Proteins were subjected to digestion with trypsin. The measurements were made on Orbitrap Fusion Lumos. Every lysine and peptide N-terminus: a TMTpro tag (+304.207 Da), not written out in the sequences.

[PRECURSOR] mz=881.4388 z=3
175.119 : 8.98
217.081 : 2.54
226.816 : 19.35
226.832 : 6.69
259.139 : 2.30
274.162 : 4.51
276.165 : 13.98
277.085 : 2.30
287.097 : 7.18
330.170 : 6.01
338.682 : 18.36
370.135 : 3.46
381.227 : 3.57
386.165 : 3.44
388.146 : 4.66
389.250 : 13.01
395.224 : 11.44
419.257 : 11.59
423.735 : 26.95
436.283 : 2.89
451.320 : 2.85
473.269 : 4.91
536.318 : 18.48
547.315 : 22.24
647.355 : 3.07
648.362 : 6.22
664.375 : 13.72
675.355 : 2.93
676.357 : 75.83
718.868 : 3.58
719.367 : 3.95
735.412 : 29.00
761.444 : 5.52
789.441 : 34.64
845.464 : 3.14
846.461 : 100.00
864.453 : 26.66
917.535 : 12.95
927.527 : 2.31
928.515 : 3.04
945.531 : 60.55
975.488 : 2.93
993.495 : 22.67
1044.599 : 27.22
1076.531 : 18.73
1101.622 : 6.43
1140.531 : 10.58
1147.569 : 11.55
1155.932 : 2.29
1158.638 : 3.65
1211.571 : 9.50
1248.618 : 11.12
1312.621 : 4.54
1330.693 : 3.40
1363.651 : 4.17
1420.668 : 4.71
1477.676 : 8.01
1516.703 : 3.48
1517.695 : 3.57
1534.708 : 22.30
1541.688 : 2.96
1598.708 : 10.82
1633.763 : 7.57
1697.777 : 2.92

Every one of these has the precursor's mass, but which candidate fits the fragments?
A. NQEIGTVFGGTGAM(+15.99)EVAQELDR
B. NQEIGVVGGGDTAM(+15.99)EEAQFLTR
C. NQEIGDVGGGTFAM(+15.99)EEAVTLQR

The answer is B. Looking at matched b and y ions, we get 6 for A, 24 for B and 6 for C.

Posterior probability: 0.99
Fragment ions: y1 175.12 | int DT 217.08 | y2-NH3 259.14 | y2 276.17 | int M(+15.99)E 277.09 | int GGGD 287.10 | y3 389.25 | b1 419.26 | y4 536.32 | b2 547.32 | y5-NH3 647.36 | a3 648.36 | y5 664.38 | b3 676.36 | y6 735.41 | a4 761.44 | b4 789.44 | b5 846.46 | y7 864.45 | a6 917.54 | b6-H2O 927.53 | b6 945.53 | y8-H2O 975.49 | y8 993.50 | b7 1044.60 | y9-CH4SO 1076.53 | b8 1101.62 | y9 1140.53 | y10-CH4SO 1147.57 | b9 1158.64 | y10 1211.57 | y11-CH4SO 1248.62 | y11 1312.62 | b11 1330.69 | y12-CH4SO 1363.65 | y13-CH4SO 1420.67 | y15-CH4SO 1534.71 | y14 1541.69 | y15 1598.71 | y16 1697.78